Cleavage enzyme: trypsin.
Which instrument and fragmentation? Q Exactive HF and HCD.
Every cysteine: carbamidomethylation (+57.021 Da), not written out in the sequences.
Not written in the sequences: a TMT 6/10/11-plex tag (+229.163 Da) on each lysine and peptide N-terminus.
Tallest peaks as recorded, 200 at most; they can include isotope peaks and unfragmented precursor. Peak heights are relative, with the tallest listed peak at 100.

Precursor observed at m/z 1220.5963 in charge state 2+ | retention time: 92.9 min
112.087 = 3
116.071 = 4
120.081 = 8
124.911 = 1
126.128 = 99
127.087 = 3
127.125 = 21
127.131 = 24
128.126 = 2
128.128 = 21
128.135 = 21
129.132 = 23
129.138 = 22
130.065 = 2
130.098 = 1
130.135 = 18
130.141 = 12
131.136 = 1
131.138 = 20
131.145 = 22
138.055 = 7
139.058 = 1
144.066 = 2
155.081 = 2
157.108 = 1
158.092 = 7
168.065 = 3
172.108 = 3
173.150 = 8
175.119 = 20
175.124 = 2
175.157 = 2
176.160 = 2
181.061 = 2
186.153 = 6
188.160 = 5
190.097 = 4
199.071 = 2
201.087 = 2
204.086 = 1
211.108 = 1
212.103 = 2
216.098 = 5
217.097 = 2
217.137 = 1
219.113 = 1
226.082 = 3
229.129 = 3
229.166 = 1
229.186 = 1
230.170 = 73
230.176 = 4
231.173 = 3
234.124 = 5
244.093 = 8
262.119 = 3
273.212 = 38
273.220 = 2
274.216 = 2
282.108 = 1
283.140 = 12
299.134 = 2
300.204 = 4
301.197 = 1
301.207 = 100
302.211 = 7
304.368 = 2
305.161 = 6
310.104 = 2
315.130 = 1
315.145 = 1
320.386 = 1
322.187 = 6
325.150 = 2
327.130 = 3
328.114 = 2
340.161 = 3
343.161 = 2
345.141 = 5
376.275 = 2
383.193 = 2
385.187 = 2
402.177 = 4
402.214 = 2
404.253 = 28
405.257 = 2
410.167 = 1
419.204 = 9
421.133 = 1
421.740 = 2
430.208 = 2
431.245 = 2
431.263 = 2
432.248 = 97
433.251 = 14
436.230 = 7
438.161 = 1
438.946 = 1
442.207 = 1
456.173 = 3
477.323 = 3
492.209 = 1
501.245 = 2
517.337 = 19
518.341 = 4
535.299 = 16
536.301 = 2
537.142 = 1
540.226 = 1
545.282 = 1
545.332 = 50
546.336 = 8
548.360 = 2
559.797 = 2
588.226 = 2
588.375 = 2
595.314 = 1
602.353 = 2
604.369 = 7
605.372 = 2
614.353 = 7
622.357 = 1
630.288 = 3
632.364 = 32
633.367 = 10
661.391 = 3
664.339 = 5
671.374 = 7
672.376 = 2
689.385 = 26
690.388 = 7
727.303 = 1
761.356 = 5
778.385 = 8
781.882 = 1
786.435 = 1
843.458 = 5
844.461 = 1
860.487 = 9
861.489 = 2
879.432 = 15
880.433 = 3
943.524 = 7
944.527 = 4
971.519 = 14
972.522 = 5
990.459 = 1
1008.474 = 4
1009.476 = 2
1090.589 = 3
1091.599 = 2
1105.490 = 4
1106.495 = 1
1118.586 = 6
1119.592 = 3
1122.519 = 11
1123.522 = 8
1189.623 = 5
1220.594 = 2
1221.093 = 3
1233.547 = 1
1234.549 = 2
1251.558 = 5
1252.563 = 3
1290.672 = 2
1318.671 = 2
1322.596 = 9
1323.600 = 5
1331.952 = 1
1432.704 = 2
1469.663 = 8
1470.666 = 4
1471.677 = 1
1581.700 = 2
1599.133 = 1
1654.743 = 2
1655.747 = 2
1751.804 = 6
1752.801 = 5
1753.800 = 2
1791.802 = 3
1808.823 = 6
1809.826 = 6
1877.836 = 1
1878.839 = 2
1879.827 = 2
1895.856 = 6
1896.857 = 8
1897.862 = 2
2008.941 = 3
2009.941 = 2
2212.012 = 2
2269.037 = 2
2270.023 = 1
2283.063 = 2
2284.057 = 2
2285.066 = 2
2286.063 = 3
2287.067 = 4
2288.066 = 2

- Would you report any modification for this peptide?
  No, there is none to report.

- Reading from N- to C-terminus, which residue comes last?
  R, that is, arginine.

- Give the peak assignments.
  175.119	y1 +R
322.187	y2 +F
436.230	y3 +N
535.299	y4 +V
664.339	y5 +E
778.385	y6 +N
879.432	y7 +T
1008.474	y8 +E
1122.519	y9 +N
1251.558	y10 +E
1322.596	y11 +A
1469.663	y12 +F
1654.743	y14 +GQ
1751.804	y15 +P
1808.823	y16 +G
1895.856	y17 +S
2008.941	y18 +L
301.207	b1 +A
432.248	b2 +M
545.332	b3 +L
632.364	b4 +S
689.385	b5 +G
786.435	b6 +P
843.458	b7 +G
971.519	b8 +Q
1118.586	b9 +F
1189.623	b10 +A
1318.671	b11 +E
1432.704	b12 +N
157.108	y1-18
158.092	y1-17
305.161	y2-17
419.204	y3-17
761.356	y6-17
990.459	y8-18
1105.490	y9-17
1233.547	y10-18
1791.802	y16-17
1877.836	y17-18
1878.839	y17-17
614.353	b4-18
671.374	b5-18
273.212	a1
404.253	a2
517.337	a3
604.369	a4
661.391	a5
943.524	a8
1090.589	a9
1290.672	a11
1220.594	p^2
127.087	GP-28 internal
155.081	GP internal
201.087	AE internal
212.103	GPG internal
216.098	TN internal
219.113	FA internal
226.082	EN-18 internal
234.124	NF-28 internal
244.093	EN internal
262.119	NF internal
283.140	PGQ internal
299.134	SGPG internal
315.130	AEN internal
325.150	NEV-18 internal
327.130	NET-18 internal
340.161	GPGQ internal
343.161	NEV internal
345.141	NET internal
430.208	PGQF internal
501.245	PGQFA internal
630.288	PGQFAE internal
112.087	immonium R-17
120.081	immonium F
230.170	cleaved tag
126.128	reporter ion
127.125	reporter ion
127.131	reporter ion
128.126	reporter ion
128.128	reporter ion
128.135	reporter ion
129.132	reporter ion
129.138	reporter ion
130.135	reporter ion
130.141	reporter ion
131.136	reporter ion
131.138	reporter ion
131.145	reporter ion
231.173	cleaved tag isotope
274.216	a1 isotope
302.211	b1 isotope
405.257	a2 isotope
433.251	b2 isotope
518.341	a3 isotope
536.301	y4 isotope
546.336	b3 isotope
605.372	a4 isotope
633.367	b4 isotope
672.376	b5-18 isotope
690.388	b5 isotope
844.461	b7 isotope
880.433	y7 isotope
944.527	a8 isotope
972.522	b8 isotope
1009.476	y8 isotope
1091.599	a9 isotope
1106.495	y9-17 isotope
1119.592	b9 isotope
1123.522	y9 isotope
1221.093	p^2 isotope
1252.563	y10 isotope
1323.600	y11 isotope
1470.666	y12 isotope
1471.677	y12 2nd isotope
1655.747	y14 isotope
1752.801	y15 isotope
1753.800	y15 2nd isotope
1809.826	y16 isotope
1879.827	y17-17 isotope
1896.857	y17 isotope
1897.862	y17 2nd isotope
2009.941	y18 isotope

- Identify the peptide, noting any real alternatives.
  {"AMLSGPGQFAENETNEVNFR": "high"}

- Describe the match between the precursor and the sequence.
  The m/z should be 1220.5919 in theory, so the error is +3.6 ppm.

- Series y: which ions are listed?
  y1, y2, y3, y4, y5, y6, y7, y8, y9, y10, y11, y12, y14, y15, y16, y17 and y18.